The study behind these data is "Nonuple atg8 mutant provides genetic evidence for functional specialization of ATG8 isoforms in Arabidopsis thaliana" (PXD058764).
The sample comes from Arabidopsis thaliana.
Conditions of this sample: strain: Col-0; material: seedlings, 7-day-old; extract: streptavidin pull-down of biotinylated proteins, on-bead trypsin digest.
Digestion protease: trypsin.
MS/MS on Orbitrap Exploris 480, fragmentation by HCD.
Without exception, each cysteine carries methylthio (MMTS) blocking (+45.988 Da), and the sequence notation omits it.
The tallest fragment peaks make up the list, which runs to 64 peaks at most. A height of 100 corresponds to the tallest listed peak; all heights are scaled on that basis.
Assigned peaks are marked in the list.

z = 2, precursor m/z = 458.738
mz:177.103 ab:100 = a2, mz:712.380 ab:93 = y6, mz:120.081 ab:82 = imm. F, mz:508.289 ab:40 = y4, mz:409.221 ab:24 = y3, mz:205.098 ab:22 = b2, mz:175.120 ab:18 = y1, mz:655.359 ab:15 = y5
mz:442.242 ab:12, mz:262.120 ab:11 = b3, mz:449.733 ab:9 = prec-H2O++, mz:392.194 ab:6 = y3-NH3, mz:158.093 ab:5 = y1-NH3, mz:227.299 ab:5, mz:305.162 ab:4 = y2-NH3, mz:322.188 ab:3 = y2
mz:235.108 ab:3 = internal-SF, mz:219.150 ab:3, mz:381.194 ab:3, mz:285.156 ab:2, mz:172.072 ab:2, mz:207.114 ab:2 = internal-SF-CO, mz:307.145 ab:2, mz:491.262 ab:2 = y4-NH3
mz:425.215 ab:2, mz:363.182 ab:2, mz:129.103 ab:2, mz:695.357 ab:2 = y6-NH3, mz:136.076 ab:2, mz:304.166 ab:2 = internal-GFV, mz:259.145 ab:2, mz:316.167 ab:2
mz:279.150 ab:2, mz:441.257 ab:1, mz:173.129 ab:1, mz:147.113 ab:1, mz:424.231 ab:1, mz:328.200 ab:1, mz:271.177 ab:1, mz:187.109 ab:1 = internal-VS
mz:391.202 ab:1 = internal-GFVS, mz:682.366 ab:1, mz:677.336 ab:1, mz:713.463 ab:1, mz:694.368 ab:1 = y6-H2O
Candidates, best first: {"GFGFVSFR": "very high"}
Molecular formula: C45H61N11O10
Monoisotopic mass: 915.4603 Da
Explained intensity: 89%
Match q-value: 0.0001
Neutral mass: 915.461 Da
Order not fixed by the main ion series: G1-F2